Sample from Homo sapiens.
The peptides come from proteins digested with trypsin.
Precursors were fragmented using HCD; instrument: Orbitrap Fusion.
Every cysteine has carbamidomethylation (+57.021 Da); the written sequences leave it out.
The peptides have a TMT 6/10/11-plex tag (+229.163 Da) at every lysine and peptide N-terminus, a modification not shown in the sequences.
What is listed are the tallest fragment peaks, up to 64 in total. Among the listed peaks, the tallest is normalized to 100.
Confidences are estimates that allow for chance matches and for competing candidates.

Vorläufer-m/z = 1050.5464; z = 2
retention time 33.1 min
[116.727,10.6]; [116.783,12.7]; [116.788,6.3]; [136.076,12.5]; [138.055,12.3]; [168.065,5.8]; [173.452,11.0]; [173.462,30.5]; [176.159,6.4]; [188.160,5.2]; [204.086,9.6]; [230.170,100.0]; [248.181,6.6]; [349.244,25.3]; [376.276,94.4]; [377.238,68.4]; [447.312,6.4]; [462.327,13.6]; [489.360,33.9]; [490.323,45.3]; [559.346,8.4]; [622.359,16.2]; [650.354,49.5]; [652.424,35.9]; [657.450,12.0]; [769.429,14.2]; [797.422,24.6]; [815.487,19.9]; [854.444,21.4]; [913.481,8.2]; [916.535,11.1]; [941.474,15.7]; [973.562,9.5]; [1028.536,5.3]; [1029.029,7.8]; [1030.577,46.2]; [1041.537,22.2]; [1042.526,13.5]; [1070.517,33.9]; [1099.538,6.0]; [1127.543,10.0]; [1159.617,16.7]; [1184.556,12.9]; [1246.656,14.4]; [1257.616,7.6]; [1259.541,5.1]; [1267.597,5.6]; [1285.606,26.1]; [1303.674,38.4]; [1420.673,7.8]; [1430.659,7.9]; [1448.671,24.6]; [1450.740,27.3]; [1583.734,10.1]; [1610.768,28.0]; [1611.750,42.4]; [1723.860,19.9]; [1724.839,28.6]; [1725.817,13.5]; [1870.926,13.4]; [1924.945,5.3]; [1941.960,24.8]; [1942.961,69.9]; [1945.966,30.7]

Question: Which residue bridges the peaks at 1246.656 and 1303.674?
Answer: It works out to 57.018, which fits glycine (G) (residue mass 57.021).

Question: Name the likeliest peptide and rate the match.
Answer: FLCFGSEGGTYYIK
Probability: 99%

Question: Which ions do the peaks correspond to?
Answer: 136.076 imm Y, 230.170 cleaved tag, 349.244 a1, 376.276 y1, 377.238 b1, 462.327 a2, 489.360 y2, 490.323 b2, 622.359 a3, 650.354 b3, 652.424 y3, 769.429 a4, 797.422 b4, 815.487 y4, 854.444 b5, 913.481 a6, 916.535 y5, 941.474 b6, 973.562 y6, 1030.577 y7, 1041.537 precursor-H2O++, 1042.526 a7, 1070.517 b7, 1099.538 a8, 1127.543 b8, 1159.617 y8, 1184.556 b9, 1246.656 y9, 1257.616 a10, 1267.597 b10-H2O, 1285.606 b10, 1303.674 y10, 1420.673 a11, 1430.659 b11-H2O, 1448.671 b11, 1450.740 y11, 1583.734 a12, 1610.768 y12, 1611.750 b12, 1723.860 y13

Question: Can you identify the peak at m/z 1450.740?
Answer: The ion observed at m/z 1450.740 is y11. It represents the last 11 residues (FGSEGGTYYIK), charge 1+.